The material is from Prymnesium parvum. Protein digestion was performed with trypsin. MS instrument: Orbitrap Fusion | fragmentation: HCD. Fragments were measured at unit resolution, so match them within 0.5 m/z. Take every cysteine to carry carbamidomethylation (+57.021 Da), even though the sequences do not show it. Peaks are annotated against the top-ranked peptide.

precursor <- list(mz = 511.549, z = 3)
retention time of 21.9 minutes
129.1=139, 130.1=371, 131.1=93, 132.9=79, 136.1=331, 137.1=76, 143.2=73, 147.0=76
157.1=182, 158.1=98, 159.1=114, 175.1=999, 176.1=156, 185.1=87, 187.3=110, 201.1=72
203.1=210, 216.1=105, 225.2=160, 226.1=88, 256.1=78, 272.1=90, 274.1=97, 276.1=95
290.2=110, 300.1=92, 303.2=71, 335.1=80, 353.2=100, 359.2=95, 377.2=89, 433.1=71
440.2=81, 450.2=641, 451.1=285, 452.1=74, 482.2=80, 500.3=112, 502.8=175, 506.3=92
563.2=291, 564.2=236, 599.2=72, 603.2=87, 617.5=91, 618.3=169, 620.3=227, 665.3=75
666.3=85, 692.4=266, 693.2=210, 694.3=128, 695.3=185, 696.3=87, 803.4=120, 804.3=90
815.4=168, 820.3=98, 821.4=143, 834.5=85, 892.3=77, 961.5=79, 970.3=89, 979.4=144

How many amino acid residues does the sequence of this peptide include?
13 residues long.

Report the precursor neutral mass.
1531.625 Da, found by subtracting 1.00728 from the m/z and multiplying the difference by 3.

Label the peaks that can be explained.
[(175.1, "y1 +R"), (290.2, "y2 +D"), (450.2, "y3 +C"), (563.2, "y4 +I"), (692.4, "y5 +E"), (820.3, "y6 +Q"), (666.3, "y11^2"), (203.1, "b2 +DS"), (970.3, "b9"), (157.1, "y1-H2O"), (433.1, "y3-NH3"), (803.4, "y6-NH3"), (961.5, "y8-NH3"), (185.1, "b2-H2O"), (695.3, "b7-H2O"), (272.1, "b3-H2O or y2-H2O"), (696.3, "b7-H2O 13C")]

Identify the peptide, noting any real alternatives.
DSSQHSAQEICDR - 99%